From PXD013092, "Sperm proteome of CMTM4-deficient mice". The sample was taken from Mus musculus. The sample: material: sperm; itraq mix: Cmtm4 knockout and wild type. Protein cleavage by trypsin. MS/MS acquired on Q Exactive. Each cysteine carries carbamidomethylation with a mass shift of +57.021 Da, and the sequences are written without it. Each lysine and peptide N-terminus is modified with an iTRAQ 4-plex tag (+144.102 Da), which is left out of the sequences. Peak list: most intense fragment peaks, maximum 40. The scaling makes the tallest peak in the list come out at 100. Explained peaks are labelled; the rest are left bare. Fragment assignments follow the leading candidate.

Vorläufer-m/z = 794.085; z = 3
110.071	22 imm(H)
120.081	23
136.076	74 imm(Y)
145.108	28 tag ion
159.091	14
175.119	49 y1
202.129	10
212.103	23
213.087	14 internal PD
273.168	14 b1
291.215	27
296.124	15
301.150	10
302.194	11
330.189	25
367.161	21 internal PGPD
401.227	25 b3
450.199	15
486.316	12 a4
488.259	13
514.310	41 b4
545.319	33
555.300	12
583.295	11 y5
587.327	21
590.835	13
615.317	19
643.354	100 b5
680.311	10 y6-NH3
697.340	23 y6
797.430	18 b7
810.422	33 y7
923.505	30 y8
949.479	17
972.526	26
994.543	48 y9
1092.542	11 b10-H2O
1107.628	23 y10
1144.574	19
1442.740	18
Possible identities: {"QAGIEPGPDTYLALLNAHAER": "99%"}
Mods: only the fixed ones | Molecular formula: C102[13C]3H166N29[15N]O33 | Theoretical neutral mass: 2379.2305 Da | Matched intensity: 62% | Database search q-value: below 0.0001 | From protein: Leucine-rich PPR motif-containing protein, mitochondrial (Lrpprc, Q6PB66) | Protein's organism: Mus musculus | Residues the ladder does not order: A2-G3, P6-G7, P8-Y11, A17-E20